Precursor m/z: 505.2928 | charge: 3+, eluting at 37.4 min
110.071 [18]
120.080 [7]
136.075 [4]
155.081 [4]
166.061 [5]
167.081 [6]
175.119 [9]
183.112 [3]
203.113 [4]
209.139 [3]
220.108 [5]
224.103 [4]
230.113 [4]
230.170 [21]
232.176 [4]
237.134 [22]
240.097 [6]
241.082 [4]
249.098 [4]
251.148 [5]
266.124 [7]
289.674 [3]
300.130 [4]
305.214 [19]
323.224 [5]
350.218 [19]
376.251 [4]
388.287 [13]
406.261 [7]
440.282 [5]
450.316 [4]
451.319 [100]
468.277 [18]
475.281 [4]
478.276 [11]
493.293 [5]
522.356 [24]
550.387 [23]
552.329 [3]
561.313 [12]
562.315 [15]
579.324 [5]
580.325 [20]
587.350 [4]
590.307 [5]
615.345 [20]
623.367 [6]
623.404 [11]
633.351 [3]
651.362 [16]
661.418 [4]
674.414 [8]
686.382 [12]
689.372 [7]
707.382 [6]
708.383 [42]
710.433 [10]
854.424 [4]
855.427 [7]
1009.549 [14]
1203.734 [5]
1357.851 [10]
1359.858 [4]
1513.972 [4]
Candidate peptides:
1. VHLQTQQEVK(tmtpro) 0.99
Intensity explained: 40%
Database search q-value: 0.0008
Annotation: 451.319: y1; 550.387: y2; 237.134: b2; 305.214: cleaved tag; 350.218: b3; 110.071: imm(H); 468.277: y5 2+; 561.313: b5-H2O; 478.276: b4; 689.372: b6-H2O; 707.382: b6; 579.324: b5; 661.418: y3-H2O; 209.139: a2

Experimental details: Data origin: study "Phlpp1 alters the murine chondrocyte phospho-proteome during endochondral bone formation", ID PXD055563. The sample was taken from Mus musculus. Recorded for this sample: material: chondrocytes; extract: total protein (unenriched); fraction: 05. Protease for the digest: trypsin. The data come from Orbitrap Fusion Lumos.